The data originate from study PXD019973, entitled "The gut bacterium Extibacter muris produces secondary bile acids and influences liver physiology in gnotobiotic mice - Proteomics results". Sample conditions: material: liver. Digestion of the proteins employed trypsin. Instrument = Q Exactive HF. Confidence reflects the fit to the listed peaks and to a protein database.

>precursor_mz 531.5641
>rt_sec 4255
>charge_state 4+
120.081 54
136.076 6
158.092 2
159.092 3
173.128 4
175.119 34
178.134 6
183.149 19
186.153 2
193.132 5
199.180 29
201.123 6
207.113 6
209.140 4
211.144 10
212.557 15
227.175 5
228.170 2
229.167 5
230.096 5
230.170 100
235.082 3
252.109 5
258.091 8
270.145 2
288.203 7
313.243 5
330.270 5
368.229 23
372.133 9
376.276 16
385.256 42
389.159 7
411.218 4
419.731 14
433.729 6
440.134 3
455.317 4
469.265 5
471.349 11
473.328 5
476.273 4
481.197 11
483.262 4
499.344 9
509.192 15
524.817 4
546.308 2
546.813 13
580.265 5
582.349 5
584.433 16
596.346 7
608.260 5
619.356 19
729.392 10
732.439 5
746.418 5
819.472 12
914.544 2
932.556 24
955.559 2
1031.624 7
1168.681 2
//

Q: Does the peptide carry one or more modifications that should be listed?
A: Yes, record a TMT 6/10/11-plex tag on K3 and carbamidomethylation on C5.

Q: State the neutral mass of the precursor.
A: (m/z − 1.00728) × 4 = 2122.227 Da.

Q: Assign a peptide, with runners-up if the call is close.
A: IIK(tmt)PC(cam)NHVLSLSFPIR (confidence 0.99)

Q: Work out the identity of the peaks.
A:
m/z 120.08: immonium F
m/z 158.09: y1-NH3+
m/z 173.13: internal-LS-CO
m/z 175.12: y1+
m/z 183.15: internal-PI-CO
m/z 193.13: y3++
m/z 199.18: a2+
m/z 201.12: internal-LS
m/z 211.14: internal-PI
m/z 227.18: b2+
m/z 230.10: internal-PC(cam)-CO
m/z 230.17: intact tag
m/z 252.11: internal-NH
m/z 258.09: internal-PC(cam)
m/z 288.20: y2+
m/z 368.23: y3-NH3+
m/z 372.13: internal-PC(cam)N
m/z 385.26: y3+
m/z 455.32: internal-K(tmt)P
m/z 471.35: internal-IK(tmt)
m/z 509.19: internal-PC(cam)NH
m/z 546.81: b7++
m/z 584.43: b3+
m/z 596.35: b8++
m/z 608.26: internal-PC(cam)NHV
m/z 619.36: y5+
m/z 729.39: internal-K(tmt)PC(cam)N
m/z 732.44: y6+
m/z 819.47: y7+
m/z 914.54: y8-H2O+
m/z 932.56: y8+
m/z 955.56: b6+
m/z 1031.62: y9+
m/z 1168.68: y10+

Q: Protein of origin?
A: Glutamate dehydrogenase 1, mitochondrial (Glud1, P26443), residues 108 to 123.

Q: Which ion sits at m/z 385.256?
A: m/z 385.256 is assigned as y3+, that is, the last 3 residues (PIR), charge 1+.

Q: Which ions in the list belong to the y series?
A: y1, y2, y3, y5, y6, y7, y8, y9 and y10.

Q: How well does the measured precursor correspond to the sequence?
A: Using the theoretical m/z of 531.5645, one obtains an error of -0.7 ppm.